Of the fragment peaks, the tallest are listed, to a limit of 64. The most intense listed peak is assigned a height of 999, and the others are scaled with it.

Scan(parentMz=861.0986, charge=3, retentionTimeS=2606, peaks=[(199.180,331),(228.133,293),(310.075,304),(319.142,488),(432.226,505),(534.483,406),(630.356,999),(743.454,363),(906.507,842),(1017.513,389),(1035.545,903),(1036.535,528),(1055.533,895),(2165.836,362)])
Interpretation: GFNIINNVVDTNNMEYINLIDR
Confidence: 90%
Molecular formula: C112H177N31O37S
Calculated mass: 2580.2642 Da
Precursor mass error: +3.8 ppm
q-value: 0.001
Order not shown by the fragments: G1-N3, I5-M14, N18-R22
Fragment ions: 228.133 (int. NI) | 319.142 (b3) | 432.226 (b4) | 630.356 (y5) | 743.454 (y6) | 906.507 (y7) | 1035.545 (y8)

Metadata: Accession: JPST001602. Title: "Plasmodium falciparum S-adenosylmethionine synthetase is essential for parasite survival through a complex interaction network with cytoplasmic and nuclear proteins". The sample: organism: Plasmodium falciparum; strain: NF54; extract: streptavidin pull-down of biotinylated proteins; method: nanoLC-MS/MS Orbitrap Exploris 480 DDA positive mode. The sample was digested using trypsin. Peptides were fragmented with HCD.